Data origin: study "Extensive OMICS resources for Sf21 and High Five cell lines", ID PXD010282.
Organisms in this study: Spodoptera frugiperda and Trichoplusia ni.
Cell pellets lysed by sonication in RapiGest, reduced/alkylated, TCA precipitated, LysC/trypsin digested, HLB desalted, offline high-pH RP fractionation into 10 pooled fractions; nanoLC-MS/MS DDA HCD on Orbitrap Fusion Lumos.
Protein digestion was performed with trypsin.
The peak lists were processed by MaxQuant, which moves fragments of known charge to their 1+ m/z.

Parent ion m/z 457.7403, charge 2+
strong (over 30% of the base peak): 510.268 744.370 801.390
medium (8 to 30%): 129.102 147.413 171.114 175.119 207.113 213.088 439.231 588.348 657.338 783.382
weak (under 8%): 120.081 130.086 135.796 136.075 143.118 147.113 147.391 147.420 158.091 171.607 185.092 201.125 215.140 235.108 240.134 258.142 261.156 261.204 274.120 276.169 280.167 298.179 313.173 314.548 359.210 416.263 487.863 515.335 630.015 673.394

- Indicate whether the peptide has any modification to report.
  None to report.

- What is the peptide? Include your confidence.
  LGSFAYTR
Reliability: 99%

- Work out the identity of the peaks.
  m/z 175.119: y1
m/z 276.169: y2
m/z 439.231: y3
m/z 510.268: y4
m/z 657.338: y5
m/z 744.370: y6
m/z 801.390: y7
m/z 171.114: b2
m/z 158.091: y1-NH3
m/z 783.382: y7-H2O
m/z 240.134: b3-H2O
m/z 143.118: a2
m/z 207.113: int SF-CO
m/z 235.108: int SF
m/z 120.081: imm(F)
m/z 136.075: imm(Y)

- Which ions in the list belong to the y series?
  y1, y2, y3, y4, y5, y6 and y7.